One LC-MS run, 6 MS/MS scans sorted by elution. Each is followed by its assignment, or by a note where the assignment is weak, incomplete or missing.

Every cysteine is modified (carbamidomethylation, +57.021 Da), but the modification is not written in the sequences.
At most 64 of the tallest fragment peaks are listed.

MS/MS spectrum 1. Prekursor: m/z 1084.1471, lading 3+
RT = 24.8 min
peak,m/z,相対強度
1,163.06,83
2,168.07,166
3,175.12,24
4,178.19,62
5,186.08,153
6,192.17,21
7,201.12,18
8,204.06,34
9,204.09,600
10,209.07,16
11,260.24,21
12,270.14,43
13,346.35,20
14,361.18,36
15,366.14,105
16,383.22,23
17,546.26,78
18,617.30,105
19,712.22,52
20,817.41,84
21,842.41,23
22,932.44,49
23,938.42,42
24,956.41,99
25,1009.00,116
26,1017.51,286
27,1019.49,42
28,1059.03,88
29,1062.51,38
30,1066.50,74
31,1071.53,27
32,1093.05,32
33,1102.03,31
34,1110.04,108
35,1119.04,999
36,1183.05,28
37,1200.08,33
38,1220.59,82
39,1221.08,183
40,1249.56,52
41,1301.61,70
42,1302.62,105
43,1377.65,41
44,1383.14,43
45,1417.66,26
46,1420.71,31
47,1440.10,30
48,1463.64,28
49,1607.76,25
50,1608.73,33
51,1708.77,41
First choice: ISSLQTTEKN[+1216.4229]DTVAGQGER [90%]
Peak assignments: 175.12: y1; 361.18: y3; 546.26: y5; 617.30: y6; 817.41: y8; 932.44: y9; 201.12: b2; 270.14: b3-H2O; 842.41: b8-H2O; 1301.61: b12-NH3; 168.07: oxonium HexNAc-2H2O; 186.08: oxonium HexNAc-H2O; 204.09: oxonium HexNAc; 366.14: oxonium HexHexNAc; 1017.51: Y0++; 1119.04: Y1++; 1220.59: Y2++; 1221.08: Y2++ isotope; 1302.62: b12-NH3 isotope

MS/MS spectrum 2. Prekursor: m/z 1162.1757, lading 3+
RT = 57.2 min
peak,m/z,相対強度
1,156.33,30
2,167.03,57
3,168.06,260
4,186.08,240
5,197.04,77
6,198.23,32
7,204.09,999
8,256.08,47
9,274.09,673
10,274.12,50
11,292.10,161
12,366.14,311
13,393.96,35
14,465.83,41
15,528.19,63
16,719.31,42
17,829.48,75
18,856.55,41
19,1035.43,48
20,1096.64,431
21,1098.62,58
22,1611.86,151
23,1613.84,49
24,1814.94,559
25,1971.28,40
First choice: no reliable match

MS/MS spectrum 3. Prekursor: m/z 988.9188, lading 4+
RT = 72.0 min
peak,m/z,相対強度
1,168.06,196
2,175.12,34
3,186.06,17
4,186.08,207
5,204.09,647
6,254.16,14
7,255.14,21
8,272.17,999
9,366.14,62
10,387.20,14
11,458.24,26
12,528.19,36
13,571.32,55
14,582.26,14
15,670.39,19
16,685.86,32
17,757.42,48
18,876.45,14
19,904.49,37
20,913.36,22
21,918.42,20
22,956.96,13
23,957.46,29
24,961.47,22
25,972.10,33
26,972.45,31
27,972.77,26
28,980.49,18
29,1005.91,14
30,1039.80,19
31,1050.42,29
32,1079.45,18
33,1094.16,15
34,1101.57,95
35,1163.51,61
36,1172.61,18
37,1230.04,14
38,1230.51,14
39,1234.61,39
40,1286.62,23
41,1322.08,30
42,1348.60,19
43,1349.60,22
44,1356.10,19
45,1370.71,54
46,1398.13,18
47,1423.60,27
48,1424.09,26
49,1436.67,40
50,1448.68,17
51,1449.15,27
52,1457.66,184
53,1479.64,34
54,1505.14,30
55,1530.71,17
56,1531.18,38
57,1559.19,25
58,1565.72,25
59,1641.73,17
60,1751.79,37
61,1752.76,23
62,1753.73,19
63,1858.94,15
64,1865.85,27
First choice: HNNDTQHIWESDSNEFSVIADPR, glycosylated (about 1241 Da of glycan, composition uncertain) [90%]
Peak assignments: 175.12: y1; 272.17: y2; 387.20: y3; 458.24: y4; 571.32: y5; 670.39: y6; 757.42: y7; 904.49: y8; 1234.61: y11; 1436.67: y13; 1565.72: y14; 1751.79: y15; 254.16: y2-H2O; 255.14: y2-NH3; 168.06: oxonium HexNAc-2H2O; 186.08: oxonium HexNAc-H2O; 204.09: oxonium HexNAc; 366.14: oxonium HexHexNAc; 528.19: oxonium Hex2HexNAc; 972.10: Y1+++; 1039.80: Y2+++; 1356.10: Y0++; 1457.66: Y1++; 1559.19: Y2++

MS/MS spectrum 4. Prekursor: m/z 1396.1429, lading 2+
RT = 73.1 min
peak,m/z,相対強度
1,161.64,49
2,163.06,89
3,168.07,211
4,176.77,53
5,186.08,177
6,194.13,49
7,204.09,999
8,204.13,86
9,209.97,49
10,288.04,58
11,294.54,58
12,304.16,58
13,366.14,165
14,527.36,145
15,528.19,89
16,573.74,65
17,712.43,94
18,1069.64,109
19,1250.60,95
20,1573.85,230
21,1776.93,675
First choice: GVFITN[+1216.4229]ETGQPLIGK picked at isotope +1 [90%]
Peak assignments: 204.13: y2; 527.36: y5; 712.43: y7; 304.16: b3; 168.07: oxonium HexNAc-2H2O; 186.08: oxonium HexNAc-H2O; 204.09: oxonium HexNAc; 366.14: oxonium HexHexNAc; 528.19: oxonium Hex2HexNAc; 1573.85: Y0; 1776.93: Y1

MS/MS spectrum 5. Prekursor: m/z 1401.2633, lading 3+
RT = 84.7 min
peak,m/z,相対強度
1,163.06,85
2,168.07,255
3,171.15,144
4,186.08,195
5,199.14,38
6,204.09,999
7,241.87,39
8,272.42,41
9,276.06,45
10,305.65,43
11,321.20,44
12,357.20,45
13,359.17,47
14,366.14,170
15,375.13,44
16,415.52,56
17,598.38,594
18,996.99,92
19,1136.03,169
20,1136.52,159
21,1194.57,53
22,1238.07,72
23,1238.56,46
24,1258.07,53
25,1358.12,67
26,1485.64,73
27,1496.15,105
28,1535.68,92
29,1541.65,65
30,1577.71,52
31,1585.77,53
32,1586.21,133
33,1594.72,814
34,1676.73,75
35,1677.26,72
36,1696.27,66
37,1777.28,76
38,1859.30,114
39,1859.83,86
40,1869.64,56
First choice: no peptide assigned

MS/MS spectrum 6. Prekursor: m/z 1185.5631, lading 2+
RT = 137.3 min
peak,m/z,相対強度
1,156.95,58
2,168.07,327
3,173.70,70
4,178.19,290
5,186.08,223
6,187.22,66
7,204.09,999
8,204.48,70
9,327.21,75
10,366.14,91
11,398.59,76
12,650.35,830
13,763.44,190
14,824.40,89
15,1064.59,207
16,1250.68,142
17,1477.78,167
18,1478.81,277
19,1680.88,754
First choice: LN[+892.3172]WTSLLPASFTK [90%]
Peak assignments: 650.35: y6; 763.44: y7; 1064.59: y10; 1250.68: y11; 168.07: oxonium HexNAc-2H2O; 186.08: oxonium HexNAc-H2O; 204.09: oxonium HexNAc; 366.14: oxonium HexHexNAc; 1477.78: Y0; 1680.88: Y1

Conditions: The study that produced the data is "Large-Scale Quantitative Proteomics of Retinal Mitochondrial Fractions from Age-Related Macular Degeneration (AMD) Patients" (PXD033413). The origin of the sample is Homo sapiens. Sample conditions: material: retinal pigment epithelium, organelle-enriched fraction; clinical group: no AMD (Minnesota Grading System stage 1). Digestion was done with trypsin. The peptides were measured on Orbitrap Fusion Lumos.